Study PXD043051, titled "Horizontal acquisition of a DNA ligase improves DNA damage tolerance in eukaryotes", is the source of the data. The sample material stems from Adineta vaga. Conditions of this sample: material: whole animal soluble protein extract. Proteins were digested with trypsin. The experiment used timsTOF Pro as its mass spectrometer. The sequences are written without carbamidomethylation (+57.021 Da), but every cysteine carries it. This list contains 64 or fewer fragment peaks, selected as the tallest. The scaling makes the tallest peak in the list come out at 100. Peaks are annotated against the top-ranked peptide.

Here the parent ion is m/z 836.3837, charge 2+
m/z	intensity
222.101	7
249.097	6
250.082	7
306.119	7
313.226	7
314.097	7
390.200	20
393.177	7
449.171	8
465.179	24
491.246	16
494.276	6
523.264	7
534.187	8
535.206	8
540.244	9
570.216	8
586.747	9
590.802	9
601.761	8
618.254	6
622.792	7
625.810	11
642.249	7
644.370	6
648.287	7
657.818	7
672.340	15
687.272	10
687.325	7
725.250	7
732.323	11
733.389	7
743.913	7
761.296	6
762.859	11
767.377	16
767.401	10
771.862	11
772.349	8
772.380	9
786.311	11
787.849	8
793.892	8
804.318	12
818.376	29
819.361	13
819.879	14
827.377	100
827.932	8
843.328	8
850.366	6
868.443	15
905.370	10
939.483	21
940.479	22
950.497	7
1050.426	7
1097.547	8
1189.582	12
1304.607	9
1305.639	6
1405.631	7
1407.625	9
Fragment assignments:
| m/z | ion |
|---|---|
| 390.200 | y4 |
| 491.246 | y5 |
| 767.401 | y7 |
| 868.443 | y8 |
| 939.483 | y9 |
| 1189.582 | y11 |
| 1304.607 | y12 |
| 771.862 | y14^2+ |
| 570.216 | b5 |
| 804.318 | b7 |
| 905.370 | b8 |
| 762.859 | y14-H2O^2+ |
| 249.097 | b2-H2O |
| 465.179 | b4-H2O |
| 786.311 | b7-H2O |
| 1050.426 | b9-H2O |
| 827.377 | parent-H2O^2+ |
| 940.479 | y9 isotope |
Top hit: EHTDSYATYLTDAGK (99%)
Mods: none
Elemental formula: C72H106N18O28
Monoisotopic mass: 1670.7424 Da
Observed mass: 1670.753 Da